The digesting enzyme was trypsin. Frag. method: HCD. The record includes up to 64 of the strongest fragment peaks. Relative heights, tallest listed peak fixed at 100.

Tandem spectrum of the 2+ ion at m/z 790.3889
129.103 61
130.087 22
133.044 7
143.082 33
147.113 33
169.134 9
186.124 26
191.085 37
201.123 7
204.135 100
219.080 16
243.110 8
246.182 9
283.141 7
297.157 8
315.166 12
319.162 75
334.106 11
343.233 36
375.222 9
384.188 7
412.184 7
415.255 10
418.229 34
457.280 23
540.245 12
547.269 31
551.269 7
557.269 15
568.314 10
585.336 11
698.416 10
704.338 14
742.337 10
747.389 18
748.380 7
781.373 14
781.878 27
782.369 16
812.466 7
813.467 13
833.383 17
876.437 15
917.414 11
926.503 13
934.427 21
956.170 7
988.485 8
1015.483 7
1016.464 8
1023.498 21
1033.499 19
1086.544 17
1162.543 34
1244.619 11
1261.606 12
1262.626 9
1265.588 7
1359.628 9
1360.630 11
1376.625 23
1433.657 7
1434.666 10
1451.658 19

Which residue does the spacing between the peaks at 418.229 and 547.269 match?
The interval measures 129.040 and matches glutamate (E), residue mass 129.043.

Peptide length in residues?
Number of residues: 14.

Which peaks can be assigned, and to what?
- 147.113: y1 +K
- 204.135: y2 +G
- 319.162: y3 +D
- 418.229: y4 +V
- 547.269: y5 +E
- 747.389: y7 +TV
- 876.437: y8 +E
- 1023.498: y9 +F
- 1265.588: y11 +NQ
- 1451.658: y13 +GE
- 186.124: b2 +KG
- 315.166: b3 +E
- 557.269: b5 +NQ
- 704.338: b6 +F
- 833.383: b7 +E
- 934.427: b8 +T
- 1033.499: b9 +V
- 1162.543: b10 +E
- 1261.606: b11 +V
- 1376.625: b12 +D
- 1433.657: b13 +G
- 129.103: y1-H2O
- 130.087: y1-NH3
- 297.157: b3-H2O
- 412.184: b4-NH3
- 540.245: b5-NH3
- 1015.483: b9-H2O
- 1016.464: b9-NH3
- 781.373: prec-H2O++
- 781.878: prec-NH3++
- 201.123: internal TV
- 243.110: internal NQ
- 1434.666: b13 isotope

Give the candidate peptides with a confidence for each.
KGENQFETVEVDGK (99%)

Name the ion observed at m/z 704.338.
You are looking at b6 at m/z 704.338, which corresponds to the first 6 residues (KGENQF), charge 1+.

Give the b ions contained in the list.
b2, b3, b5, b6, b7, b8, b9, b10, b11, b12 and b13.